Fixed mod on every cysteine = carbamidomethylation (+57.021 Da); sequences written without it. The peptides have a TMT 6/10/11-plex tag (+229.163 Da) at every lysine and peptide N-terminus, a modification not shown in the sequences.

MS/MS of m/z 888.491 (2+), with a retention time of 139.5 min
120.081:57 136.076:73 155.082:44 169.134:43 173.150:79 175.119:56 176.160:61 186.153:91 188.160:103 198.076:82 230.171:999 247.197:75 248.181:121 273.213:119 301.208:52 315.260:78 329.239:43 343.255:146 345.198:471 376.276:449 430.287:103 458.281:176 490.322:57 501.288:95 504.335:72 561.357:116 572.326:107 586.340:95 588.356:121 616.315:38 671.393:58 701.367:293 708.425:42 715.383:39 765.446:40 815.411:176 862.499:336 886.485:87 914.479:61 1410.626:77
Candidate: DLQDNVPGFGGAK
Confidence in the match: firm
Other candidates: none
Monoisotopic mass: 1774.9619 Da; Explained intensity: 67%; Measured neutral mass: 1774.967 Da; Order taken from the database: G11-A12
Identified fragments: 120.08: Imm-F; 155.08: internal PG; 230.17: tag ion; 345.20: b1; 376.28: y1; 430.29: a2; 458.28: b2; 504.34: y3; 561.36: y4; 586.34: b3; 701.37: b4; 708.43: y5; 765.45: y6; 815.41: b5; 862.50: y7; 886.49: a6; 914.48: b6

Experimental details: Taxonomy: Emiliania huxleyi. Cells sonicated in SDS buffer, FASP/on-filter tryptic digest, TMT labelling, C18 desalting; nanoLC (EASY-nLC 1000, C18, 4 h gradient) on Q Exactive HF. The peptides result from digestion with trypsin. Instrument: Q Exactive HF (fragmentation by HCD).